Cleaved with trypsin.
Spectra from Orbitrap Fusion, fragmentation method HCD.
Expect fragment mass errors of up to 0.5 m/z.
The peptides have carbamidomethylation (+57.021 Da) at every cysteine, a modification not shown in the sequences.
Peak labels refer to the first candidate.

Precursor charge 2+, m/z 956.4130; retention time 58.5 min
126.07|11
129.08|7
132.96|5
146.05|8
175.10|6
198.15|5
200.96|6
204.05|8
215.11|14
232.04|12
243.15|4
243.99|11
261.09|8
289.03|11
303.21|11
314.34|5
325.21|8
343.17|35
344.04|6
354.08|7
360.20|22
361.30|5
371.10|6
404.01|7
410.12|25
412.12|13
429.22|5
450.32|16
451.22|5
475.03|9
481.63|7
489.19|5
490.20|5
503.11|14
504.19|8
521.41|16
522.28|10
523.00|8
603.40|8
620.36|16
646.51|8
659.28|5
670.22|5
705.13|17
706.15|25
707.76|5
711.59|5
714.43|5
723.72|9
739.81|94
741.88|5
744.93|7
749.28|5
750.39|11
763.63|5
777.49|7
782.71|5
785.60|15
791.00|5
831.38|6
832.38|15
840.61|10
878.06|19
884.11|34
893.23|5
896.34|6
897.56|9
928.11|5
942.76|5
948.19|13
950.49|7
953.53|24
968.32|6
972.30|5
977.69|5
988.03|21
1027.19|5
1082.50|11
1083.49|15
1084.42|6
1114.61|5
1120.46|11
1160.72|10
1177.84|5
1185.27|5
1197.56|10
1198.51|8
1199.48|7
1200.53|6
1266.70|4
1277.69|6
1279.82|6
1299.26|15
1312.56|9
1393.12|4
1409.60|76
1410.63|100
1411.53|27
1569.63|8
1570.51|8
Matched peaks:
175.10 y1
215.11 b2
232.04 y2
303.21 y3
325.21 b3-H2O
343.17 b3
450.32 y4
451.22 y4 M+1
503.11 b4
521.41 y5
603.40 y6-NH3
620.36 y6
749.28 y7
785.60 y14^2+
953.53 y9
1082.50 y10
1197.56 y11
1198.51 y11 M+1
1312.56 y12
1409.60 y13
1569.63 y14
1570.51 y14 M+1
Peptide matches: {"VDQCPDDEGFEVAFAGR": "very high, 99%"}
Modified residues: only the fixed ones
Monoisotopic mass: 1910.8105 Da
Share of listed intensity explained: 28%
Bond coverage: 14 of 16
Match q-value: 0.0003
Precursor neutral mass: 1910.811 Da
Residues whose order the peaks leave open: V1-D2, G9-F10